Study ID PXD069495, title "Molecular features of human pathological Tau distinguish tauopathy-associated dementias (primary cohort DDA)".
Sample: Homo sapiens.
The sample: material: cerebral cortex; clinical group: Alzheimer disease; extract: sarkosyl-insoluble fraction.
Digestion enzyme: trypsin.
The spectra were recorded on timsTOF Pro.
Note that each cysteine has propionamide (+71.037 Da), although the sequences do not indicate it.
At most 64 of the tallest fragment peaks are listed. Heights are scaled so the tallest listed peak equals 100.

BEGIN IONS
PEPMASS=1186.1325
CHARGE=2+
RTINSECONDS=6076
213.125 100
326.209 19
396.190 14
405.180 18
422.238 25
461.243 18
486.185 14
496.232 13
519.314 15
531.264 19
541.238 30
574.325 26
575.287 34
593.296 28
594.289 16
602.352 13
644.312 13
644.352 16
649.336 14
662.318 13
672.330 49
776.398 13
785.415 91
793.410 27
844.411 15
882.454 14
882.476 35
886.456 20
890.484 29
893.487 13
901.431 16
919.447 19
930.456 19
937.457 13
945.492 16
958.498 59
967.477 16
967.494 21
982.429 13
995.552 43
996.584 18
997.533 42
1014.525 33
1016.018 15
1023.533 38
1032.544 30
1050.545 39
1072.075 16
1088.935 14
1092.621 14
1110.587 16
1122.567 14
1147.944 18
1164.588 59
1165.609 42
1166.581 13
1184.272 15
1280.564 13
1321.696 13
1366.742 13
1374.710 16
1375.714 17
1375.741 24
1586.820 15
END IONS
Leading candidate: FSTSGLSISGLNPLPNPSYLLPP, probability 90%
Monoisotopic mass: 2370.2471 Da | Cleavages seen: 9 of 22 | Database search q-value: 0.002 | Source protein: Alpha-internexin (INA, Q16352) | Protein's organism: Homo sapiens | Measured neutral mass: 2370.250 Da | Termini: one end was not made by the enzyme | Residues the ladder does not order: F1-L6, S7-I8, S9-G10, P13-L14, P15-S18, Y19-L20
Labelled peaks: 213.13 [y2], 326.21 [y3], 602.35 [y5], 997.53 [y9], 1321.70 [y12], 593.30 [b6], 793.41 [b8], 937.46 [b10], 1050.55 [b11], 1164.59 [b12], 1374.71 [b14], 882.48 [y8-H2O], 1092.62 [y10-H2O], 405.18 [b4-H2O], 575.29 [b6-H2O], 662.32 [b7-H2O], 919.45 [b10-H2O], 1032.54 [b11-H2O], 396.19 [int. PNPS], 422.24 [int. NPLP], 574.33 [int. PSYLL], 672.33 [int. PNPSYL], 1375.71 [b14 isotope]